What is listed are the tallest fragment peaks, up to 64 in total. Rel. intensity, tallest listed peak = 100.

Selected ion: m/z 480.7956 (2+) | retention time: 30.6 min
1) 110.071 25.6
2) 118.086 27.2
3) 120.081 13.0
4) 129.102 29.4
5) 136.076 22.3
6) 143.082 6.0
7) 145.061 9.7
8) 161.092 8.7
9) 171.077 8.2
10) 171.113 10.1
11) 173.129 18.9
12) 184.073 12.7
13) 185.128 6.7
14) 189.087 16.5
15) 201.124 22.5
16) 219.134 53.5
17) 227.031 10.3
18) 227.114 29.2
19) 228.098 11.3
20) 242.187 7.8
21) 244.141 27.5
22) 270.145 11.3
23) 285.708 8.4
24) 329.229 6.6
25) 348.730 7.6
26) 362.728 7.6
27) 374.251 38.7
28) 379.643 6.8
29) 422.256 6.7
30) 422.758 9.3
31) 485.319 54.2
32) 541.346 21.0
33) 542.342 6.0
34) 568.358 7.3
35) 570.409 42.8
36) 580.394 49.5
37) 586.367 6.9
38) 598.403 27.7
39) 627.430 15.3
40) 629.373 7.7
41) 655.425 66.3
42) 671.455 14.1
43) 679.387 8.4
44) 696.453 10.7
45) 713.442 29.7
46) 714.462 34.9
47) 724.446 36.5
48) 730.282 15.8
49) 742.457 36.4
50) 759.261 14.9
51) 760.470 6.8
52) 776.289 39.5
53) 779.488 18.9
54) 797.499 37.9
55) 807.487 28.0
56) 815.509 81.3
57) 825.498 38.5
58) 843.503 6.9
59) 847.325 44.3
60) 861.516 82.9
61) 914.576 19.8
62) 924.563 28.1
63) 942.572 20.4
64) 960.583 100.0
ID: SRIKIGSTV
Confidence: 0.99
Molecular formula: C41H77N13O13
Protein: Mast cell carboxypeptidase A (CPA3, P15088)
Residues: 141-149
Protein's organism: Homo sapiens
Observed mass: 959.577 Da
Order not shown by the fragments: S1-R2, I3-K4
Fragment ions: 960.583 precursor | 815.509 a8 | 655.425 b6 | 485.319 b4 | 219.134 y2 | 580.394 b5-H2O | 570.409 a5 | 825.498 b8-H2O | 724.446 b7-H2O | 742.457 b7 | 714.462 a7 | 227.114 b2-NH3 | 598.403 b5 | 244.141 b2 | 118.086 y1 | 201.124 y2-H2O | 627.430 a6 | 362.728 b7-H2O++ | 843.503 b8 | 422.256 b8++ | 329.229 a3

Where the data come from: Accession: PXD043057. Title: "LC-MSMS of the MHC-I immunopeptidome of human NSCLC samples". Sampled organism(s): Homo sapiens. Sample details: material: lung tumor tissue; clinical group: non-small cell lung carcinoma; extract: MHC class I immunoprecipitation (W6/32), eluted peptides. The peptides were not produced by a protease digestion step. Measurements were performed with orbitrap as the instrument.